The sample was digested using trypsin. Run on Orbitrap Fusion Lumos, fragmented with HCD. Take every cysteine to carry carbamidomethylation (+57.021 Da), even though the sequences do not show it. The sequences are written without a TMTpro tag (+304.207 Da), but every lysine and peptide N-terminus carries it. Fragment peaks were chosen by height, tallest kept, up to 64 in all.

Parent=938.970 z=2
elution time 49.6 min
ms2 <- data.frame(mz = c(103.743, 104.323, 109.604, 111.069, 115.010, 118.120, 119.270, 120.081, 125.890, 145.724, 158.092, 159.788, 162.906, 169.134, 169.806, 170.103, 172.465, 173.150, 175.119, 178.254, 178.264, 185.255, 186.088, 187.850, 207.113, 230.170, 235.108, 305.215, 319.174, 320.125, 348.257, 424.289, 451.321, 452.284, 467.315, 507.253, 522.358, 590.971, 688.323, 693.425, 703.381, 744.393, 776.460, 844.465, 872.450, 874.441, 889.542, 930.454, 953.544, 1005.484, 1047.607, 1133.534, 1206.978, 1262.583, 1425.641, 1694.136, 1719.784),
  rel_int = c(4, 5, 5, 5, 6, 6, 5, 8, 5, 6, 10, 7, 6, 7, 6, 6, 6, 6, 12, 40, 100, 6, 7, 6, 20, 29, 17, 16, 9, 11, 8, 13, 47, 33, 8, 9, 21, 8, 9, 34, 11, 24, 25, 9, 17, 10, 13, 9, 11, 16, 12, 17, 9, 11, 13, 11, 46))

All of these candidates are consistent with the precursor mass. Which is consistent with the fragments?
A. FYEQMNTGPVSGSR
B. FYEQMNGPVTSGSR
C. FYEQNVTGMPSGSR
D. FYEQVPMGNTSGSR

FYEQMNGPVTSGSR, labeled B. Ion types: b and y; matched: 10 for A, 12 for B, 9 for C and 10 for D.

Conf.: strong
What each peak is: 120.08 -> imm. F, 158.09 -> y1-NH3, 175.12 -> y1, 305.22 -> intact tag, 319.17 -> y3, 424.29 -> a1, 452.28 -> b1, 507.25 -> y5, 703.38 -> y7, 744.39 -> b3, 872.45 -> b4, 874.44 -> y9, 930.45 -> prec-NH3^2, 1005.48 -> y10, 1133.53 -> y11, 1262.58 -> y12, 1425.64 -> y13